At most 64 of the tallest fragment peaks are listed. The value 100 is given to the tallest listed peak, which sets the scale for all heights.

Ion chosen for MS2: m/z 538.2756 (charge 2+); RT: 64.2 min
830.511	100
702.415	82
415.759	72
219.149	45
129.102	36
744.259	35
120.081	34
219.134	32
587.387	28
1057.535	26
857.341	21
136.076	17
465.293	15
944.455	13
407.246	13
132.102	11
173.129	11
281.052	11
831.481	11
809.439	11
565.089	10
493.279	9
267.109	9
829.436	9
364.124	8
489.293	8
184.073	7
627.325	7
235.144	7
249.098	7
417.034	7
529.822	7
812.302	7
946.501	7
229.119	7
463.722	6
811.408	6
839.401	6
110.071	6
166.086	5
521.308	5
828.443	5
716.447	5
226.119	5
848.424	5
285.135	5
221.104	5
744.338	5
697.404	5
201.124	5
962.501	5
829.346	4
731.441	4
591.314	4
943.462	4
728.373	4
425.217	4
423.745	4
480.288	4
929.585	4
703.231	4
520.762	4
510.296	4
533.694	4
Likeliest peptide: EHDFSKISI (99%)
Chemical formula: C48H74N12O16
Precursor mass error: +1.9 ppm
Explained intensity: 18%
Cleavages seen: 5 of 8
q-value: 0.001
Organism: Homo sapiens
Measured neutral mass: 1074.537 Da
Stretches of unproven order: D3-K6
Assignments: 132.102 (y1); 219.134 (y2); 809.439 (y7); 946.501 (y8); 267.109 (b2); 744.338 (b6); 944.455 (b8); 201.124 (y2-H2O); 249.098 (b2-H2O); 364.124 (b3-H2O); 839.401 (b7-H2O); 463.722 (b8-H2O++); 110.071 (immonium H); 120.081 (immonium F)

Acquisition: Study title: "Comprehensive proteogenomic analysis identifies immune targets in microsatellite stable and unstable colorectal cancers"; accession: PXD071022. The sample material stems from Homo sapiens. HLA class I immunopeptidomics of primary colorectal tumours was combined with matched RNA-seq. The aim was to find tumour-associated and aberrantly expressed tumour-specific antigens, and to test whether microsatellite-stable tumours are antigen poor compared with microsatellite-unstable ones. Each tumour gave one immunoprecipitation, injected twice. Conditions of this sample: material: primary tumor tissue (colon); clinical group: colorectal adenocarcinoma; extract: HLA class I peptides (W6/32 immunoprecipitation). The experiment did not involve protease digestion of the sample. Spectra were acquired on Orbitrap Ascend.